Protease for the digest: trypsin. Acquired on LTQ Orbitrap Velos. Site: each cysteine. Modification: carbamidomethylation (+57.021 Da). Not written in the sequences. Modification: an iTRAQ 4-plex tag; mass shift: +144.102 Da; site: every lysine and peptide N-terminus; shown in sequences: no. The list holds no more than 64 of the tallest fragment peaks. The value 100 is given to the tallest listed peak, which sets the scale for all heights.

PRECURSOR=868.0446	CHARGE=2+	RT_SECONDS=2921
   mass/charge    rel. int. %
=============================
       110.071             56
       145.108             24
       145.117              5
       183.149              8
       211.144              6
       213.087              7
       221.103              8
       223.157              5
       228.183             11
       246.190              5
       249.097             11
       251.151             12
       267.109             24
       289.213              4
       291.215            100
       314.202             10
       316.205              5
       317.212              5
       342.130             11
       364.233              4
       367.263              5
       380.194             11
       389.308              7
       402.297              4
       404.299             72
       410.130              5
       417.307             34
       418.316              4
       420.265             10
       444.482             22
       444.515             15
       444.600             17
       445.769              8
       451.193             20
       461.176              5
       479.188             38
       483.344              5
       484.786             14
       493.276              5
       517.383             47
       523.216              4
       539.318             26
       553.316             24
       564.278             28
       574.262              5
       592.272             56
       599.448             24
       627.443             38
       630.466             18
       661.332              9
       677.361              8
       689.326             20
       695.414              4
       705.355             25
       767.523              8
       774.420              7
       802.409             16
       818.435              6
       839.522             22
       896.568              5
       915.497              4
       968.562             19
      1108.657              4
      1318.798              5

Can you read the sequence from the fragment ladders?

Precursor: m/z 868.0446; charge: 2+; neutral mass: 1734.075 Da.

Reading from the C-terminal end, the y series starts at water plus a proton (19.018):
y1 291.215: +272.197 = K(+144.10)
y2 404.299: +113.084 = L/I
y3 517.383: +113.084 = L/I
y4 630.466: +113.083 = L/I
y5 767.523: +137.057 = H
y6 896.568: +129.045 = E
y8 1108.657: +212.089 = tentatively D + P, order unknown
From the end of the y ladder to the whole peptide (MH+): 626.42 = unidentified residues

b-ion series, N-terminus onward, starting at 1.007 (a proton):
b1 417.307: +416.300 = K(+144.10) with the terminal +144.10
b3 627.443: +210.136 = tentatively L/I + P, order unknown
b5 839.522: +212.079 = tentatively D + P, order unknown
b6 968.562: +129.040 = E

So far the sequence reads K(210.136 Da)(212.079 Da)EHLLLK, with masses in place of the unread parts. L = Leu or Ile.

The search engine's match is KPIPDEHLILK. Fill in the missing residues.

210.136: PI, 210.137 by calculation
212.079: PD, 212.080 by calculation
Peptide mass: 1734.077 Da (calculated).

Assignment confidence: 0.99
Identified fragments: 110.071 is imm(H); 145.108 is whole tag; 183.149 is internal-PI-CO; 211.144 is internal-PI; 213.087 is internal-PD; 223.157 is internal-HL-CO; 249.097 is internal-EH-H2O; 251.151 is internal-HL; 267.109 is internal-EH; 291.215 is y_1; 342.130 is internal-PDE; 364.233 is internal-HLI; 380.194 is internal-EHL; 389.308 is a_1; 404.299 is y_2; 417.307 is b_1; 418.316 is b_1 M+1; 420.265 is b_5++; 479.188 is internal-PDEH; 484.786 is b_6++; 493.276 is internal-EHLI; 517.383 is y_3; 553.316 is b_7++; 592.272 is internal-PDEHL; 599.448 is a_3; 627.443 is b_3; 630.466 is y_4; 689.326 is internal-PIPDEH; 705.355 is internal-PDEHLI; 767.523 is y_5; 839.522 is b_5; 896.568 is y_6; 968.562 is b_6; 1108.657 is y_8